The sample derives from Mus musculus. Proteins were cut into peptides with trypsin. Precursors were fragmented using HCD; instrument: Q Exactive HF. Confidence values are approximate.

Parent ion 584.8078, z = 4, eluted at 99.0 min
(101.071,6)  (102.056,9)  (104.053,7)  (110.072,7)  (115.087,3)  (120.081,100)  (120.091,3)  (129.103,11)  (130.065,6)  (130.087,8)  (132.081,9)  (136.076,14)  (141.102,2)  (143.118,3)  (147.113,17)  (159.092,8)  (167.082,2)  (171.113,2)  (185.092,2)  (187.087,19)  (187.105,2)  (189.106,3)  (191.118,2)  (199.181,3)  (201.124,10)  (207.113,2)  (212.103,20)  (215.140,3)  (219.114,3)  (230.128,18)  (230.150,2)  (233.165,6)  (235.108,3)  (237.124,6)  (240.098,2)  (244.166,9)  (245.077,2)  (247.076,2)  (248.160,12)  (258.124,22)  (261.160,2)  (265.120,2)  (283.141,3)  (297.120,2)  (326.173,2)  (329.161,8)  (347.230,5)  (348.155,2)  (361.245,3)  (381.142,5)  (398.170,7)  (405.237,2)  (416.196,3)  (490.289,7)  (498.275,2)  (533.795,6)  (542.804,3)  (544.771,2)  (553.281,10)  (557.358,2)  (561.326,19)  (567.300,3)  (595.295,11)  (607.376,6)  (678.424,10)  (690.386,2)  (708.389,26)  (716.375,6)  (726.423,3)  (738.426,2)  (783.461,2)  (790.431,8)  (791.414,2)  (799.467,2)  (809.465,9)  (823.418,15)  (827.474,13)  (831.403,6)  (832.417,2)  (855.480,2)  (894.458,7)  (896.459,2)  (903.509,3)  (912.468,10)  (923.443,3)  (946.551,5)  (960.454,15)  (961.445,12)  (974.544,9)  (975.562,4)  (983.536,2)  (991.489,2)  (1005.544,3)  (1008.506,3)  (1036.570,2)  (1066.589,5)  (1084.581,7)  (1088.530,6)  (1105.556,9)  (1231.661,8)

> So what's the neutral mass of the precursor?
That works out to 2335.202 Da: (m/z − 1.00728) × 4.

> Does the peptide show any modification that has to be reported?
No, nothing to report.

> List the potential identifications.
1) AWAVARLSQTFPNADFAEITK, 0.99

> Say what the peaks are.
[(147.113, "y(1) +K"), (248.160, "y(2) +T"), (361.245, "y(3) +I"), (490.289, "y(4) +E"), (561.326, "y(5) +A"), (708.389, "y(6) +F"), (823.418, "y(7) +D"), (894.458, "y(8) +A"), (1008.506, "y(9) +N"), (1105.556, "y(10) +P"), (553.281, "y(10)(2+)"), (258.124, "b(2) +AW"), (329.161, "b(3) +A"), (855.480, "b(8)"), (983.536, "b(9) +Q"), (1084.581, "b(10) +T"), (542.804, "b(10)(2+)"), (1231.661, "b(11) +F"), (129.103, "y(1)-18"), (130.087, "y(1)-17"), (230.150, "y(2)-18"), (690.386, "y(6)-18"), (1088.530, "y(10)-17"), (544.771, "y(10)-17(2+)"), (832.417, "y(15)-18(2+)"), (1066.589, "b(10)-18"), (533.795, "b(10)-18(2+)"), (230.128, "a(2)"), (143.118, "int. AV-28"), (171.113, "int. AV"), (191.118, "int. FA-28"), (201.124, "int. LS"), (212.103, "int. PN"), (215.140, "int. IT"), (219.114, "int. FA"), (283.141, "int. PNA"), (348.155, "int. FAE"), (398.170, "int. PNAD"), (101.071, "Imm-Q"), (102.056, "Imm-E"), (120.081, "Imm-F"), (159.092, "Imm-W")]